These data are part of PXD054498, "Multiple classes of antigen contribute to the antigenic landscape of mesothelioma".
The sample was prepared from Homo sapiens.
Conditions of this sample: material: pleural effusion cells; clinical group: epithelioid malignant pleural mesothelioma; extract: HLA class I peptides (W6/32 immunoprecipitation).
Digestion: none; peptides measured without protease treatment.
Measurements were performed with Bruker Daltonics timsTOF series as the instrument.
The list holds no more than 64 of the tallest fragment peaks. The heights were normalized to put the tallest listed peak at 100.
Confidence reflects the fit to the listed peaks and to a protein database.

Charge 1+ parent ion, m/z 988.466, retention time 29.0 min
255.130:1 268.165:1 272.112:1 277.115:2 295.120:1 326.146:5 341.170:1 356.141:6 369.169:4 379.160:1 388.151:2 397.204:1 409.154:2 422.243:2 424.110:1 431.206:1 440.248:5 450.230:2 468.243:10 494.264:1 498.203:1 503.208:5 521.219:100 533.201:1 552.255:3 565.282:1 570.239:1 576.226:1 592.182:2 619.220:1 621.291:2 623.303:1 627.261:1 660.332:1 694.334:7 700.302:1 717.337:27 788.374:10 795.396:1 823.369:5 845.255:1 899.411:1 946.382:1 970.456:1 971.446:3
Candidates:
* AEAPVPEEF: strong
Monoisotopic mass: 987.4549 Da
Share of listed intensity explained: 85%
Bond coverage: 7 of 8
Protein's organism: Homo sapiens
Observed mass: 987.459 Da
Residues the ladder does not order: A1-E2
Annotation: 295.120: y2 | 521.219: y4 | 717.337: y6 | 788.374: y7 | 272.112: b3 | 369.169: b4 | 468.243: b5 | 565.282: b6 | 694.334: b7 | 823.369: b8 | 277.115: y2-H2O | 503.208: y4-H2O | 899.411: y8-H2O | 450.230: b5-H2O | 440.248: a5 | 970.456: precursor-H2O | 971.446: precursor-NH3 | 268.165: int. APV | 356.141: int. PEE | 397.204: int. EAPV | 552.255: int. PVPEE